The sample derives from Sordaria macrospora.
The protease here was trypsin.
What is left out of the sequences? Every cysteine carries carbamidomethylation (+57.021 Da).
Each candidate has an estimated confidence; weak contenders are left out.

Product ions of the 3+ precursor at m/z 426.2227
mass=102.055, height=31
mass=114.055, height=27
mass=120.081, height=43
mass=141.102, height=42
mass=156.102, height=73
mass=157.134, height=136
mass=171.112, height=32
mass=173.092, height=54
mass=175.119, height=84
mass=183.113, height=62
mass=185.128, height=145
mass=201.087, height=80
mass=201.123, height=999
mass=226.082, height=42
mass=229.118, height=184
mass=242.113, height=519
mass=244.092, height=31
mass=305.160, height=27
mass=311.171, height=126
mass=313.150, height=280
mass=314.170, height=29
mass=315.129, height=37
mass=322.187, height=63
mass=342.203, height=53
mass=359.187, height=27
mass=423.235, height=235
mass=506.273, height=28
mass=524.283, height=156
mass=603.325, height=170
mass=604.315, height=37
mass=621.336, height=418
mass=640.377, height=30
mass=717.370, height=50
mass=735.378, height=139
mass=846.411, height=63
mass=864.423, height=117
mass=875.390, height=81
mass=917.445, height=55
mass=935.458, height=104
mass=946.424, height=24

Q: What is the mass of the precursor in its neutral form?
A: That works out to 1275.646 Da: (m/z − 1.00728) × 3.

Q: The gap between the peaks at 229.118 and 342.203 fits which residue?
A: Measured gap 113.085 versus residue mass 113.084: a match to leucine or isoleucine (L/I).

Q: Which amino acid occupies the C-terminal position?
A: It is arginine (R).

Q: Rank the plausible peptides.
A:
1. DIIAENPTTFR: confident, 99%

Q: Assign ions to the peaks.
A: a2 = 201.123, y5 = 621.336, NPT internal = 313.150, y3 = 423.235, b2 = 229.118, y5-H2O = 603.325, y4 = 524.283, IA internal = 185.128, y6 = 735.378, IA-CO internal = 157.134, y5++ = 311.171, y7 = 864.423, y8 = 935.458, y1 = 175.119, AE internal = 201.087, y2 = 322.187, y7-H2O = 846.411, y8-H2O = 917.445, AE-CO internal = 173.092, b3 = 342.203, y6-H2O = 717.370, Imm-F = 120.081, EN-H2O internal = 226.082, AEN internal = 315.129, y5-NH3 = 604.315, Imm-E = 102.055, EN internal = 244.092, IAE internal = 314.170, y4-H2O = 506.273, y2-NH3 = 305.160, y6-H2O++ = 359.187